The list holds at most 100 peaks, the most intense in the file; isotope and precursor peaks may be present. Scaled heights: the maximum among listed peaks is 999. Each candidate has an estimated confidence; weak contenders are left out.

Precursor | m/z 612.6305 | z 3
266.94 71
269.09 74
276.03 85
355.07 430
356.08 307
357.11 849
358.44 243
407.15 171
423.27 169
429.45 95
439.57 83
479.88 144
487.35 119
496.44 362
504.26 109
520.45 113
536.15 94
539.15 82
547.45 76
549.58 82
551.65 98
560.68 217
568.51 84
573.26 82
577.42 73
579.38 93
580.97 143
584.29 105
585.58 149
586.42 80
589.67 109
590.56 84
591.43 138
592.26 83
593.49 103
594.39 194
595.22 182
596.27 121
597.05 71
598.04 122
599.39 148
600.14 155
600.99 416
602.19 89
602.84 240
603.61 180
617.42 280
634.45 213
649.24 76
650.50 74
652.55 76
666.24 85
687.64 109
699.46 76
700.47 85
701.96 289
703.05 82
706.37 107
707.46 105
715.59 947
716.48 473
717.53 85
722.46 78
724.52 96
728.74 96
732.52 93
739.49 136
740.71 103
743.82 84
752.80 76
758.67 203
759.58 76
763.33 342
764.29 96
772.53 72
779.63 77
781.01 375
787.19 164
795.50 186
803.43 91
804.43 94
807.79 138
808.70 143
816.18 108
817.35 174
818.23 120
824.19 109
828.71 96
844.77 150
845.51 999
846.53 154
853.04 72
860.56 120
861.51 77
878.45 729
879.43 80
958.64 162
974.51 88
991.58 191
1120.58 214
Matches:
1) M(ox)VEQIVELDENLMEK (confidence 0.99)
Mods: oxidation on M1
Cleavages seen: 11 of 14
Source protein: Elongation factor G (fusA, A0A1M5ZRX4)
Position in protein: 227-241
Taxon: Butyrivibrio fibrisolvens
Neutral mass: 1834.870 Da
Order taken from the database: M1-V2, E3-Q4, E14-K15
Annotation: 423.27 is b7^2, 479.88 is b8^2, 496.44 is y8^2, 504.26 is b4, 520.45 is y4, 599.39 is b5-H2O, 617.42 is b5, 634.45 is y5, 699.46 is b6-NH3, 715.59 is b12^2, 763.33 is y6, 764.29 is y6 iso1, 781.01 is b13^2, 795.50 is y13^2, 845.51 is b7 or b14^2, 878.45 is y7, 879.43 is y7 iso1, 958.64 is b8, 991.58 is y8, 1120.58 is y9

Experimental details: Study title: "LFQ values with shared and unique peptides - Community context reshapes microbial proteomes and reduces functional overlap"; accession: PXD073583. Sample conditions: medium: YCFA medium. For digestion, trypsin was used. Acquired with CID fragmentation. Low-resolution MS/MS; allow 0.5 m/z on fragment masses.